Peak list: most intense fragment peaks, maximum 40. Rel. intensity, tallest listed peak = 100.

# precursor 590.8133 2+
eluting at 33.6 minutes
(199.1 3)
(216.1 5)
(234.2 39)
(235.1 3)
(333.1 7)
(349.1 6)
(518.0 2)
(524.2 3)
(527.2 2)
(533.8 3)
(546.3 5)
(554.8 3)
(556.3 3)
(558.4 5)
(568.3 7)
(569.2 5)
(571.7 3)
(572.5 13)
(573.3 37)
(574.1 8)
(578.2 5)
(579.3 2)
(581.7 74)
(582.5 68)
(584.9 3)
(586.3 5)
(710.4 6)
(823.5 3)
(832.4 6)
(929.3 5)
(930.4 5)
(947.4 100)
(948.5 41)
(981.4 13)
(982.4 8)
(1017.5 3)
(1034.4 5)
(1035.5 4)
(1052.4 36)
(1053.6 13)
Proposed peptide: KAGTIDFVDSK
How sure: confident, 99%
PTMs: none | Molecular formula: C52H85N13O18 | Theoretical neutral mass: 1179.6136 Da | Precursor error: -1.3 ppm | Intensity explained: 65% | Bond coverage: 7 of 10 | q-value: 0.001 | Measured neutral mass: 1179.612 Da
Assigned peaks:
(199.1 3) <?>
(216.1 5) <y_2-H2O>
(234.2 39) <y_2>
(235.1 3) <?>
(333.1 7) <?>
(349.1 6) <y_3>
(518.0 2) <?>
(524.2 3) <?>
(527.2 2) <?>
(533.8 3) <?>
(546.3 5) <?>
(554.8 3) <?>
(556.3 3) <?>
(558.4 5) <?>
(568.3 7) <b_6-H2O>
(569.2 5) <?>
(571.7 3) <?>
(572.5 13) <?>
(573.3 37) <?>
(574.1 8) <?>
(578.2 5) <y_5-NH3>
(579.3 2) <y_5-NH3 M+1>
(581.7 74) <parent-H2O(2+)>
(582.5 68) <?>
(584.9 3) <?>
(586.3 5) <b_6>
(710.4 6) <y_6>
(823.5 3) <y_7>
(832.4 6) <b_8>
(929.3 5) <b_9-H2O>
(930.4 5) <b_9-NH3>
(947.4 100) <b_9>
(948.5 41) <b_9 M+1>
(981.4 13) <y_9>
(982.4 8) <y_9 M+1>
(1017.5 3) <b_10-NH3>
(1034.4 5) <?>
(1035.5 4) <?>
(1052.4 36) <y_10>
(1053.6 13) <?>

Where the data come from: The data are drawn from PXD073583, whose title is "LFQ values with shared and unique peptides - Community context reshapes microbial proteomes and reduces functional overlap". Sample details: medium: YCFA medium. The digest was prepared with trypsin. The peptide ions were fragmented by CID. Fragment m/z values are accurate only to about 0.5.